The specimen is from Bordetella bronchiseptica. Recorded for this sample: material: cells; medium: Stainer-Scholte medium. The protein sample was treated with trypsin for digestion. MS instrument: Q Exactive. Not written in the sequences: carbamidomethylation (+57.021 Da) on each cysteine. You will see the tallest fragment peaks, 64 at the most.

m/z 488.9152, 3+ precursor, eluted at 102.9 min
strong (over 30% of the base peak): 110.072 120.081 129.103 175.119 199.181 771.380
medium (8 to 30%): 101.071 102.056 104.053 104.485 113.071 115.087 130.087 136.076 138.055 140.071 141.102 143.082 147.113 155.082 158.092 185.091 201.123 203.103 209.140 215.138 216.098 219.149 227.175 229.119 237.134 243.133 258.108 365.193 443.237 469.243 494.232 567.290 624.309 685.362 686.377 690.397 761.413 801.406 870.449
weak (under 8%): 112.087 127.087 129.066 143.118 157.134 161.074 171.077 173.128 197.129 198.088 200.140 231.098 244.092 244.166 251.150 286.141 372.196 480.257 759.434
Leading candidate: TENLHVFGSAAYR
How sure: very high, 99%
Modified residues: none
Elemental formula: C65H97N19O20
Precursor error: +5.5 ppm
Matched intensity: 43%
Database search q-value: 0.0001
Protein: N-acetyltransferase YedL (L490_2797, A0ABR4RJM3)
Position in protein: 68-80
Organism: Bordetella bronchiseptica
Measured neutral mass: 1463.724 Da
Residues the ladder does not order: T1-E2, N3-H5, A10-Y12
Peak identities:
175.12  y1 +R
480.26  y4 +AAY
567.29  y5 +S
624.31  y6 +G
771.38  y7 +F
870.45  y8 +V
231.10  b2 +TE
158.09  y1-17
203.10  a2
198.09  int(GSA-18)
216.10  int(GSA)
365.19  int(NLH)
102.06  immonium E
110.07  immonium H
112.09  immonium R-17
120.08  immonium F
136.08  immonium Y